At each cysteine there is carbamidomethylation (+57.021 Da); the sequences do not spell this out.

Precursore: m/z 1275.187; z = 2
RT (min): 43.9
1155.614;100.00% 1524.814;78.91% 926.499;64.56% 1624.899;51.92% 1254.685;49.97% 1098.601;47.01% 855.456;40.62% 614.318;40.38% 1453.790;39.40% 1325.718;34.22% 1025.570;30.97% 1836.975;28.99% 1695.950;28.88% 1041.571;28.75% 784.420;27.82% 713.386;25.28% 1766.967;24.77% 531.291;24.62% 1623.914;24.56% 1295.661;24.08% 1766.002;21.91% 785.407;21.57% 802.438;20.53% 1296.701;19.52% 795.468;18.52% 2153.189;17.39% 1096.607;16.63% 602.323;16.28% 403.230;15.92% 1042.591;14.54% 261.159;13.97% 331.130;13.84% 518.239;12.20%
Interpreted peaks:
* 261.16 = y2
* 403.23 = y4
* 531.29 = y6
* 602.32 = y7
* 802.44 = y9
* 1041.57 = y12
* 1098.60 = y13
* 1155.61 = y14
* 1254.69 = y15
* 1325.72 = y16
* 1453.79 = y17
* 1524.81 = y18
* 1623.91 = y19
* 1836.98 = y22
* 331.13 = b3
* 614.32 = b6
* 713.39 = b7
* 784.42 = b8
* 855.46 = b9
* 926.50 = b10
* 1025.57 = b11
* 1096.61 = b12
* 785.41 = y9-NH3
Top hit: SQDVLAVAAAVAQAVGGPAASLAGAAANK (confidence 0.99)
Modifications: none
Formula: C109H185N33O37
Calculated monoisotopic mass: 2548.3609 Da
Cleavages seen: 18 of 28

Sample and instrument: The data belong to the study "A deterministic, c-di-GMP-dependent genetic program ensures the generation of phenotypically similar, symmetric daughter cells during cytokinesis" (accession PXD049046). Taxon: Myxococcus xanthus. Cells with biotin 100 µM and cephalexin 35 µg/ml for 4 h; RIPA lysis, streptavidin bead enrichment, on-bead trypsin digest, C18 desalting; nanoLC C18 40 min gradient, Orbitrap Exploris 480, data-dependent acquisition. Recorded for this sample: material: cells; treatment: biotin 100 µM and cephalexin 35 µg/ml; time: 4 h; medium: 1% CTT liquid medium; extract: streptavidin enrichment of biotinylated proteins, on-bead tryptic digest. Enzyme used for proteolysis: trypsin. Fragmentation by HCD; spectra measured on Orbitrap Exploris 480.